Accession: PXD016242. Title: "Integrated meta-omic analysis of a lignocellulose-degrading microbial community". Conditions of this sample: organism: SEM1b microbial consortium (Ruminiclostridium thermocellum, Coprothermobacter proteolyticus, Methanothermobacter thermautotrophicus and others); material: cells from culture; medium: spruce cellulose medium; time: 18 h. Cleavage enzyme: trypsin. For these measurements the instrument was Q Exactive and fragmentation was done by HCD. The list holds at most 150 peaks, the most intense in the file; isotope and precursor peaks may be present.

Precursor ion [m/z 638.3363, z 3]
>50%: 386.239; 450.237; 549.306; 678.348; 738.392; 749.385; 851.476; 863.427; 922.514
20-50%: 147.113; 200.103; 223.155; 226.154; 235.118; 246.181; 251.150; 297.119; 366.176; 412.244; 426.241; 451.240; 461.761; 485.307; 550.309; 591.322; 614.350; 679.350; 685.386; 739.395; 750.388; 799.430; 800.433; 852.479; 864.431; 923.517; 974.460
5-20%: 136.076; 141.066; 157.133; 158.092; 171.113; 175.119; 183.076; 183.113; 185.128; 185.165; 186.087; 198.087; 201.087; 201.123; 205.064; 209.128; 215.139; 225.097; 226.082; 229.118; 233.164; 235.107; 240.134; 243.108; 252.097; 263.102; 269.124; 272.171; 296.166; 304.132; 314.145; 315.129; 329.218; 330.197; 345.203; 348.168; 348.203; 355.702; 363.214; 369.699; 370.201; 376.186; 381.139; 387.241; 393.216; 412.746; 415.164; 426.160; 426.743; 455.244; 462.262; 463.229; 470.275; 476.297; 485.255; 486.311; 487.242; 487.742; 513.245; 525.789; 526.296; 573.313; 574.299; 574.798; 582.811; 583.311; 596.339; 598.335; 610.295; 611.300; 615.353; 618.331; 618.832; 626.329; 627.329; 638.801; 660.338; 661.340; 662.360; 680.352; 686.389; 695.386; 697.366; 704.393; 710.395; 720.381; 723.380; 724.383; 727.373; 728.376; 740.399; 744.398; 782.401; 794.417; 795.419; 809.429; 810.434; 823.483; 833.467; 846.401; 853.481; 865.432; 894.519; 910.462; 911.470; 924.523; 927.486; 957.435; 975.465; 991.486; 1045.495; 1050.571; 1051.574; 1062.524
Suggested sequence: KPHIDFLAQNAEVGM(ox)VK
Confidence: 99%
Lower-ranked matches: none in contention
Modified residues: oxidation on M15
Matched intensity: 82%
Backbone bonds with an ion: 15 of 16
Protein match: Proposed homoserine kinase (Cthe_1292, A3DEZ5)
Measured neutral mass: 1911.987 Da
Stretches of unproven order: K1-P2
Interpreted peaks:
147.113,y1
157.133,int. LA-CO
158.092,int. NA-CO
183.076,int. AE-H2O
185.128,int. LA
186.087,int. NA
200.103,int. AQ
201.087,int. AE
201.123,int. ID-CO
205.064,int. GM(ox)
209.128,b2-NH3
223.155,int. HI-CO
226.154,b2
229.118,int. ID
235.107,int. DF-CO
235.118,int. PH
243.108,int. QN
246.181,y2
251.150,int. HI
263.102,int. DF
296.166,b5 2+
297.119,int. NAE-H2O
304.132,int. VGM(ox)
314.145,int. AQN
315.129,int. NAE
329.218,y3-CH4SO
345.203,b3-H2O
348.203,int. PHI
363.214,b3
366.176,int. HID
369.699,b6 2+
370.201,b6 2+ M+1
376.186,y3-NH3
386.239,y4-CH4SO
387.241,y4-CH4SO M+1
393.216,y3
426.241,b7 2+
426.743,b7 2+ M+1
450.237,y4
451.240,y4 M+1
461.761,b8 2+
462.262,b8 2+ M+1
463.229,int. PHID
476.297,b4
485.307,y5-CH4SO
486.311,y5-CH4SO M+1
487.242,y9-H2O 2+
487.742,y9-H2O 2+ M+1
513.245,int. HIDF
525.789,b9 2+
549.306,y5
550.309,y5 M+1
573.313,b5-H2O
574.299,b5-NH3
582.811,b10 2+
583.311,b10 2+ M+1
591.322,b5
610.295,int. PHIDF
611.300,int. PHIDF M+1
614.350,y6-CH4SO
615.353,y6-CH4SO M+1
618.331,b11 2+
618.832,b11 2+ M+1
660.338,y6-H2O
661.340,y6-H2O M+1
678.348,y6
679.350,y6 M+1
680.352,y6 M+2
685.386,y7-CH4SO
686.389,y7-CH4SO M+1
710.395,a6
720.381,b6-H2O
723.380,b13-H2O 2+
738.392,b6
739.395,b6 M+1
740.399,b6 M+2
749.385,y7
750.388,y7 M+1
799.430,y8-CH4SO
800.433,y8-CH4SO M+1
823.483,a7
833.467,b7-H2O
846.401,y8-NH3
851.476,b7
852.479,b7 M+1
853.481,b7 M+2
863.427,y8
864.431,y8 M+1
865.432,y8 M+2
894.519,a8
922.514,b8
923.517,b8 M+1
924.523,b8 M+2
927.486,y9-CH4SO
974.460,y9-NH3
975.465,y9-NH3 M+1
991.486,y9
1045.495,y10-NH3
1050.571,b9
1051.574,b9 M+1
1062.524,y10